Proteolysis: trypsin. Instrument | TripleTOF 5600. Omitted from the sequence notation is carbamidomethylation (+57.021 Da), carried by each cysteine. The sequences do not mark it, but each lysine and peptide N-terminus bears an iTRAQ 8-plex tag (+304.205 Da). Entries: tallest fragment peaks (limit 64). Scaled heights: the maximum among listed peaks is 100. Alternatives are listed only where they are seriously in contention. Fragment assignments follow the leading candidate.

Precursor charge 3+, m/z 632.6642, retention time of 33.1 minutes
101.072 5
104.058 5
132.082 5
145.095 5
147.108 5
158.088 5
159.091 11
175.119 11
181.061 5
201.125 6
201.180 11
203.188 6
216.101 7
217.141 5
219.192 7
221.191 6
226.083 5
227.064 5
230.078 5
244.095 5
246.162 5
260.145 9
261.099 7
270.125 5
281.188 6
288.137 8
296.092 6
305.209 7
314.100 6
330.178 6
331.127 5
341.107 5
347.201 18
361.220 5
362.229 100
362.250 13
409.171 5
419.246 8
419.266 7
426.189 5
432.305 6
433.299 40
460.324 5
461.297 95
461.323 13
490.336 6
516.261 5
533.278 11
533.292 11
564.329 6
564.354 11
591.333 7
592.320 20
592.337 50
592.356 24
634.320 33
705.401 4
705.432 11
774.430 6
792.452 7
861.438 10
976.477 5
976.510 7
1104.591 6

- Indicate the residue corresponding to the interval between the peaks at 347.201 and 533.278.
  It works out to 186.077, which fits tryptophan (W) (residue mass 186.079).

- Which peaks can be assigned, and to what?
  175.119 is y1+; 347.201 is y3+; 533.278 is y4+; 634.320 is y5+; 861.438 is y7+; 976.477 is y8+; 362.229 is b1+; 461.297 is b2+; 592.337 is b3+; 792.452 is b5+; 158.088 is y1-NH3+; 330.178 is y3-NH3+; 774.430 is b5-H2O+; 433.299 is a2+; 159.091 is imm(W); 305.209 is whole tag

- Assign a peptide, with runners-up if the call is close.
  1) GVMLSQDNITWTAR: almost certain

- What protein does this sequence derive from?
  Long-chain-fatty-acid--CoA ligase ACSBG1 (Acsbg1, Q924N5), residues 288 to 301.

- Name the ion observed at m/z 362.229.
  Ion: b1+. m/z: 362.229. Corresponds to the first residue (G), charge 1+.

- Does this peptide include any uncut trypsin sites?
  Missed sites: 0.

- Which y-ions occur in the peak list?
  y1, y3, y4, y5, y7 and y8.